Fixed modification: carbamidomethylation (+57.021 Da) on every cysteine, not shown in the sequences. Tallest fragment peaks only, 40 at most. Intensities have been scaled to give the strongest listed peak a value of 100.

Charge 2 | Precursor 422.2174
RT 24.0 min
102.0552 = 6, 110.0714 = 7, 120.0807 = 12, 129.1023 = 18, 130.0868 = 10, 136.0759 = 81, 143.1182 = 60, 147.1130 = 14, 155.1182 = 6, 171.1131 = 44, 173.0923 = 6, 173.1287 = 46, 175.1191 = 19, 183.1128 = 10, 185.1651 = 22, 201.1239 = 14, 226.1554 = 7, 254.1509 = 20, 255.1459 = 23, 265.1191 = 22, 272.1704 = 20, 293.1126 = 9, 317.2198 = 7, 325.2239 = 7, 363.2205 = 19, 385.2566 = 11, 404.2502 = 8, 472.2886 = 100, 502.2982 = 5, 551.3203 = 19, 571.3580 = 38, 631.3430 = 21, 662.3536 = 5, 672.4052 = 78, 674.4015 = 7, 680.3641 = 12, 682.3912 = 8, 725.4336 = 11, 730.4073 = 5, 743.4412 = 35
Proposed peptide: YEFSGLK, very high, 99%
Modified residues: none
Chemical formula: C40H58N8O12
Calculated monoisotopic mass: 842.4174 Da
Share of listed intensity explained: 26%
Cleavages seen: 5 of 6
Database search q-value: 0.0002
Stretches of unproven order: G5-L6
Peak identities: 136.0759 immonium Y, 265.1191 a2, 551.3203 y5, 129.1023 y1-H2O, 147.1130 y1, 120.0807 immonium F, 680.3641 y6, 130.0868 y1-NH3, 293.1126 b2, 404.2502 y4, 317.2198 y3, 102.0552 immonium E, 662.3536 y6-H2O

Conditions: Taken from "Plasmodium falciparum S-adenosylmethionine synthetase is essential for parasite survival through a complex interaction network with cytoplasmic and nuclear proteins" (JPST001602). The sample: organism: Plasmodium falciparum; strain: NF54; extract: streptavidin pull-down of biotinylated proteins; method: nanoLC-MS/MS Orbitrap Exploris 480 DDA positive mode. The peptides come from proteins digested with trypsin. The spectra were recorded with HCD fragmentation.